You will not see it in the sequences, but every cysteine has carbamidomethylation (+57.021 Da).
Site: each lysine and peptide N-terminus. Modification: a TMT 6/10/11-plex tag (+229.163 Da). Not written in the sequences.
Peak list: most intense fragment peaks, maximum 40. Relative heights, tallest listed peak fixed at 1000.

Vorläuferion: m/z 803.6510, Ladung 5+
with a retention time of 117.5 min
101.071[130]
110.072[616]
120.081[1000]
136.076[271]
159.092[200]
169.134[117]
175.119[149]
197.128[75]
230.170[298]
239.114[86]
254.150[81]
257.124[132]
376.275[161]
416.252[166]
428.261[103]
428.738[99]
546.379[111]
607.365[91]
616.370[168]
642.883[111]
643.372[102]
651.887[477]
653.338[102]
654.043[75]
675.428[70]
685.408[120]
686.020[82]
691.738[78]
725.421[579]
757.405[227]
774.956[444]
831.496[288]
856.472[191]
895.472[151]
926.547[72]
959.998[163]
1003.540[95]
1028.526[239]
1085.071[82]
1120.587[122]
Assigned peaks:
y1: 175.119
y14²⁺: 895.472
y15²⁺: 959.998
y16²⁺: 1028.526
y16³⁺: 686.020
y17²⁺: 1085.071
y18²⁺: 1120.587
b3: 831.496
b3²⁺: 416.252
b7²⁺: 616.370
b8²⁺: 651.887
b9²⁺: 725.421
b10²⁺: 774.956
b7-H2O²⁺: 607.365
b8-H2O²⁺: 642.883
b8-NH3²⁺: 643.372
Q immonium: 101.071
H immonium: 110.072
F immonium: 120.081
tag ion: 230.170
Possible peptides:
- EKDVSLTAFVLIALHEAKDICEAQVNSLGR 90%
Mods: only the fixed ones | Bond coverage: 11 of 29 | Observed mass: 4013.219 Da

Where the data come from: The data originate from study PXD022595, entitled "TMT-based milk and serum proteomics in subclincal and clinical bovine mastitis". The sample derives from Bos taurus. The sample was digested using trypsin. The experiment used Q Exactive as its mass spectrometer.